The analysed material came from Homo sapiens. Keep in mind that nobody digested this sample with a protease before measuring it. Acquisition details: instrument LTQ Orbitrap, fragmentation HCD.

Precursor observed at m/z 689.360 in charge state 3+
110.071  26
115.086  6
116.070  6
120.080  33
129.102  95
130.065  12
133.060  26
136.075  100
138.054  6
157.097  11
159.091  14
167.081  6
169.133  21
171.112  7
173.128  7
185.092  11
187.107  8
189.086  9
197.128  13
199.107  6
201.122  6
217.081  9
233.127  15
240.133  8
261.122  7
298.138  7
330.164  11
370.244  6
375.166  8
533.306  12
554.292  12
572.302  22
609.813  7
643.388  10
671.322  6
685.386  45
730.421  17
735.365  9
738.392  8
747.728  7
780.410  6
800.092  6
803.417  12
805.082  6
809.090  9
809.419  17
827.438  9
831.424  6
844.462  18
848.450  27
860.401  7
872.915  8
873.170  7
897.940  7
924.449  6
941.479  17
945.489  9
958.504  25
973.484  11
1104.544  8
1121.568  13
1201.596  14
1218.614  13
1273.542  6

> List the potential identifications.
DTVKQIYPYNNSQRLLN
Probability: 0.99

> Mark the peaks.
133.060 [y1], 643.388 [y5], 730.421 [y6], 844.462 [y7], 958.504 [y8], 1121.568 [y9], 1218.614 [y10], 609.813 [y10^2+], 217.081 [b2], 572.302 [b5], 685.386 [b6], 848.450 [b7], 827.438 [y7-NH3], 941.479 [y8-NH3], 1104.544 [y9-NH3], 1201.596 [y10-NH3], 298.138 [b3-H2O], 554.292 [b5-H2O], 831.424 [b7-NH3], 189.086 [a2], 173.128 [internal TV-CO], 201.122 [internal TV], 233.127 [internal YP-CO], 261.122 [internal YP], 370.244 [internal KQI], 375.166 [internal PYN], 533.306 [internal KQIY], 136.075 [imm. Y]

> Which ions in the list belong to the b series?
b2, b5, b6 and b7.

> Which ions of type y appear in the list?
y1, y5, y6, y7, y8, y9 and y10.